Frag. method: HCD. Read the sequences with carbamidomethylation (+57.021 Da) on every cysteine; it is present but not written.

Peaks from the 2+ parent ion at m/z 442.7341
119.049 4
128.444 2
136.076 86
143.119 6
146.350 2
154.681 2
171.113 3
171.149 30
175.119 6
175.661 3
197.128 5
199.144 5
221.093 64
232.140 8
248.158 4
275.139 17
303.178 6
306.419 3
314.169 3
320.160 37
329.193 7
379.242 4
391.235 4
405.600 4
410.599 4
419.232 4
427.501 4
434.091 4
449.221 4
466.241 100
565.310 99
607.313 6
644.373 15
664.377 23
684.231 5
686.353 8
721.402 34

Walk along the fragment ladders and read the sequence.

Charge 2+ and m/z 442.7341 put the neutral mass of the precursor at 883.454 Da.

The y ions, taken from the C-terminus, build up from water plus a proton (19.018):
y1 175.119: +156.101 = R
y2 232.140: +57.021 = G
y3 303.178: +71.038 = A
y4 466.241: +163.063 = Y
y5 565.310: +99.069 = V
y6 664.377: +99.067 = V
y7 721.402: +57.025 = G
Remaining mass between the last y ion and MH+: 163.06 = Y

b ladder, read from the N-terminal end, beginning with a proton (1.007):
b2 221.093: +220.086 = a mass that would fit G + Y
b3 320.160: +99.067 = V
b4 419.232: +99.072 = V

The peptide that matches is YGVVYAGR, with a calculated mass of 883.455 Da.

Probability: 99%
Marked peaks: {"y1": 175.12, "y2": 232.14, "y3": 303.18, "y4": 466.24, "y5": 565.31, "y6": 664.38, "y7": 721.40, "b2": 221.09, "b3": 320.16, "b4": 419.23, "a4": 391.24, "internal VV-CO": 171.15, "internal VV": 199.14, "Y immonium": 136.08}